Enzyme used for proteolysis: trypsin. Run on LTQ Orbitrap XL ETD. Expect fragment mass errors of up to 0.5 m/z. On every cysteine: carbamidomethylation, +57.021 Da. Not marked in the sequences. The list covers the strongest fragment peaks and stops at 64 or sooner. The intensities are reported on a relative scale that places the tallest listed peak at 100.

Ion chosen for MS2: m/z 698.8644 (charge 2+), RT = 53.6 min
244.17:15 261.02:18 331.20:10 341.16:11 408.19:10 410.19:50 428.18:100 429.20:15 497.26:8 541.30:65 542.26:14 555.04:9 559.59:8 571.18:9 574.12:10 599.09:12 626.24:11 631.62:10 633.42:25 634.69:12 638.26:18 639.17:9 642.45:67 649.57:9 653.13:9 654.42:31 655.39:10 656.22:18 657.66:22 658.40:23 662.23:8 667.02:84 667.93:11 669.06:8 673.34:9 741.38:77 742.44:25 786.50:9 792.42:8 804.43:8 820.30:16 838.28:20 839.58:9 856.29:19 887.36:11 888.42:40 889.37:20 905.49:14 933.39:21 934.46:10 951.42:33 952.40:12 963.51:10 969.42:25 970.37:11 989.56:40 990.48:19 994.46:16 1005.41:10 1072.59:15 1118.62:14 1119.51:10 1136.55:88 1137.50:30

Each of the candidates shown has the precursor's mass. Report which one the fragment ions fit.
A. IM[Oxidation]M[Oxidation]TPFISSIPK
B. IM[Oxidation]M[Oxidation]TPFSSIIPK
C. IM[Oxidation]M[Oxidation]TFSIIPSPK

Selected: C, IM[Oxidation]M[Oxidation]TFSIIPSPK.

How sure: high, 99%
Explained peaks: 244.17 [y2], 261.02 [b2], 331.20 [y3], 408.19 [b3], 410.19 [y4-H2O], 428.18 [y4], 429.20 [y4 iso1], 541.30 [y5], 542.26 [y5 iso1], 638.26 [b5-H2O], 639.17 [b5-H2O iso1], 642.45 [y11++], 654.42 [y6], 655.39 [y6 iso1], 656.22 [b5], 741.38 [y7], 742.44 [y7 iso1], 838.28 [b7-H2O], 856.29 [b7], 888.42 [y8], 889.37 [y8 iso1], 951.42 [b8-H2O], 952.40 [b8-H2O iso1], 969.42 [b8], 970.37 [b8 iso1], 989.56 [y9], 990.48 [y9 iso1], 1136.55 [y10], 1137.50 [y10 iso1]